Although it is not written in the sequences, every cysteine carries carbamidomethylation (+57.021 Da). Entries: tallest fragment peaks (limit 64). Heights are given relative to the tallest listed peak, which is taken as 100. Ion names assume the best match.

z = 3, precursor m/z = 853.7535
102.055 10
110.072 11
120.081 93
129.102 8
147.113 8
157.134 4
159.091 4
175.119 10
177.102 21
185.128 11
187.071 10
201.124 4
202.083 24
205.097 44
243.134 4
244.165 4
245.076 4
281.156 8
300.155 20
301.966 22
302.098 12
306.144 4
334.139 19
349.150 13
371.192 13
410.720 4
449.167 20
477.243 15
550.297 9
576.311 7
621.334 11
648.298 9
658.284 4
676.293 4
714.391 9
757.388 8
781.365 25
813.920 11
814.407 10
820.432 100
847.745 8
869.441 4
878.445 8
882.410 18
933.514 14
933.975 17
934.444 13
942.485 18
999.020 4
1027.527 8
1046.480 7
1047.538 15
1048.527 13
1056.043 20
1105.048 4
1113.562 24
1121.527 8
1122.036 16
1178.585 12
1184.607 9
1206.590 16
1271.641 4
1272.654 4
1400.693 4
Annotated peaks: 175.119 (y1), 477.243 (y5), 576.311 (y6), 820.432 (y8), 410.720 (y8(2+)), 933.514 (y9), 1184.607 (y11), 1271.641 (y12), 1400.693 (y13), 757.388 (y14(2+)), 813.920 (y15(2+)), 878.445 (y16(2+)), 942.485 (y17(2+)), 999.020 (y18(2+)), 1027.527 (y19(2+)), 1056.043 (y20(2+)), 1113.562 (y21(2+)), 1206.590 (y23(2+)), 205.097 (b2), 334.139 (b3), 449.167 (b4), 676.293 (b7), 1046.480 (b10), 869.441 (y16-H2O(2+)), 933.975 (y17-NH3(2+)), 1105.048 (y21-NH3(2+)), 658.284 (b7-H2O), 177.102 (a2), 306.144 (a3), 648.298 (a7), 847.745 (prec-H2O(3+)), 187.071 (int. GE), 243.134 (int. EL), 245.076 (int. ED), 302.098 (int. GED), 371.192 (int. IQE), 102.055 (immonium E), 110.072 (immonium H), 120.081 (immonium F), 1272.654 (y12 iso1)
Proposed sequence: FGEDGGIQELLESHNIPFVGTGSR (confident, 99%)
Modified residues: none | Elemental formula: C112H171N31O38 | Precursor error: -0.6 ppm | Share of listed intensity explained: 68% | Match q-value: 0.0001 | Stretches of unproven order: H14-N15, P17-F18, G20-S23

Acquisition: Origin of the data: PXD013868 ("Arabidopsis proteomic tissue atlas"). Organism: Arabidopsis thaliana. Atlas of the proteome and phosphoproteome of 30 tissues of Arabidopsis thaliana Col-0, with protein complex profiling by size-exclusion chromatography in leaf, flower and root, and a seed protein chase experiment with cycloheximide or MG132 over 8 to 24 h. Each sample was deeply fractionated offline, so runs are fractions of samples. Sample conditions: strain: Columbia-0; genotype: wild type. Proteins were digested with trypsin. MS/MS on Q Exactive HF, fragmentation by HCD.